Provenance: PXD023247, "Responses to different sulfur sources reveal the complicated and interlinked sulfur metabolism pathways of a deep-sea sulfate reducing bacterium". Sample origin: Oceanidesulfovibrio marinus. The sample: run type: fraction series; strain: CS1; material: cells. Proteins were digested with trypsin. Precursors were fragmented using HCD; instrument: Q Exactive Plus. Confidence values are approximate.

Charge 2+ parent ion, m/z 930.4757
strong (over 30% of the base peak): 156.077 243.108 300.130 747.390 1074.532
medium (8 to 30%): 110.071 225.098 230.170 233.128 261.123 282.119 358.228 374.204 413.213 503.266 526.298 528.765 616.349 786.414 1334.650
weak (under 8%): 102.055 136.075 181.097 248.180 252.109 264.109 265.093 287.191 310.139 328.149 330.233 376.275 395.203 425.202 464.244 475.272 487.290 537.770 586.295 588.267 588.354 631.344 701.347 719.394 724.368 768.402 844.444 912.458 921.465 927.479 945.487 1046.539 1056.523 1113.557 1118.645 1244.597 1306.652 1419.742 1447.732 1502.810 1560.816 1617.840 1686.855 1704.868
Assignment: [TMT6plex]-GSEIMPTEPYLLGSH (confident, 99%)
Elemental formula: C80[13C]4H131N18[15N]O26S | Explained intensity: 92% | Cleavages seen: 12 of 14 | Protein match: Adenylyl-sulfate reductase subunit alpha (DQK91_00230, A0A6P1ZPA3) | Neutral mass: 1858.937 Da | Specificity: one end was not made by the enzyme | Residues whose order the peaks leave open: S2-E3, P9-Y10
Matched peaks: imm E = 102.06 | imm H = 110.07 | imm Y = 136.08 | y1 = 156.08 | y2-H2O = 225.10 | whole tag = 230.17 | internal PY-CO = 233.13 | y2 = 243.11 | internal PY = 261.12 | y3-H2O = 282.12 | b1 = 287.19 | y3 = 300.13 | internal PTE-H2O = 310.14 | internal PTE = 328.15 | internal PYL = 374.20 | y4-H2O = 395.20 | y4 = 413.21 | internal PTEP = 425.20 | a3 = 475.27 | internal PYLL = 487.29 | b3 = 503.27 | y5 = 526.30 | internal PTEPY = 588.27 | a4 = 588.35 | b4 = 616.35 | internal PYLLGS = 631.34 | internal PTEPYL = 701.35 | a5 = 719.39 | b5 = 747.39 | y7-H2O = 768.40 | y7 = 786.41 | b6 = 844.44 | prec-H2O++ = 921.47 | b7-H2O = 927.48 | b7 = 945.49 | a8 = 1046.54 | b8-H2O = 1056.52 | b8 = 1074.53 | y10 = 1113.56 | y11 = 1244.60 | a10 = 1306.65 | b10 = 1334.65 | a11 = 1419.74 | b11 = 1447.73 | b12 = 1560.82 | b13 = 1617.84 | b14-H2O = 1686.86 | b14 = 1704.87